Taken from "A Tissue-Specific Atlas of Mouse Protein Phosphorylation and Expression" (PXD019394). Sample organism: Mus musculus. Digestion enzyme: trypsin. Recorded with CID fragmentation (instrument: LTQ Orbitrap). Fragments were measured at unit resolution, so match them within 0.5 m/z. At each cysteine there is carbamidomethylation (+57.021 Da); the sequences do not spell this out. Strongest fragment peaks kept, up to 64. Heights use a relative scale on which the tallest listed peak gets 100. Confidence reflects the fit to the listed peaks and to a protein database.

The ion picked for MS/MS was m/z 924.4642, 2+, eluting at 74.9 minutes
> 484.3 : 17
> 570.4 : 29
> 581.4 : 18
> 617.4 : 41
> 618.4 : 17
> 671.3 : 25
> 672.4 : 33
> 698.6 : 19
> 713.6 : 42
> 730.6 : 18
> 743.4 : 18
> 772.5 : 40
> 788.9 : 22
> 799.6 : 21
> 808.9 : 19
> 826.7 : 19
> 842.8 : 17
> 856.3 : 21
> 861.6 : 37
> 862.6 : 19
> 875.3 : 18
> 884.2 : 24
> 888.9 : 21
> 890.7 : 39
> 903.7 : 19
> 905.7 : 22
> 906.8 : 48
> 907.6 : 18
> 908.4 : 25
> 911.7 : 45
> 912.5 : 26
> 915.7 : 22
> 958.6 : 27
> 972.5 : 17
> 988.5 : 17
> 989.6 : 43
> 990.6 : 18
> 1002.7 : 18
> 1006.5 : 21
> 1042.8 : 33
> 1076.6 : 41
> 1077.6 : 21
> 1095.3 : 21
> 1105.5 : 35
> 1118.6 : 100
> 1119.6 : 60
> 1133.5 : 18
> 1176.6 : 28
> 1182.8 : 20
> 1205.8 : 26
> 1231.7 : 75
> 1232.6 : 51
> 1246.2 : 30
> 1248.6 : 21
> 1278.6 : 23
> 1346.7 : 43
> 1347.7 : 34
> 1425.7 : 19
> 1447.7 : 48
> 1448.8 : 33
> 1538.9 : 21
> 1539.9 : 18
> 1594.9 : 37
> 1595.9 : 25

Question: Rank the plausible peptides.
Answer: {"PGVFTDIEQYQFLYK": "firm"}

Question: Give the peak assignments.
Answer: 570.4 y4 | 861.6 y6 | 989.6 y7 | 1118.6 y8 | 1231.7 y9 | 1346.7 y10 | 1447.7 y11 | 1594.9 y12 | 617.4 b6 | 1278.6 b11 | 1425.7 b12 | 1538.9 b13 | 972.5 y7-NH3 | 484.3 b5-H2O | 1133.5 b10-NH3 | 915.7 p-H2O^2+ | 618.4 b6 isotope | 862.6 y6 isotope | 990.6 y7 isotope | 1119.6 y8 isotope | 1232.6 y9 isotope | 1347.7 y10 isotope | 1448.8 y11 isotope | 1539.9 b13 isotope | 1595.9 y12 isotope

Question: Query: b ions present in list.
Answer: b6, b11, b12 and b13.

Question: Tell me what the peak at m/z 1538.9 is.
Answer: That peak, m/z 1538.9, is b13: the first 13 residues (PGVFTDIEQYQFL), charge 1+.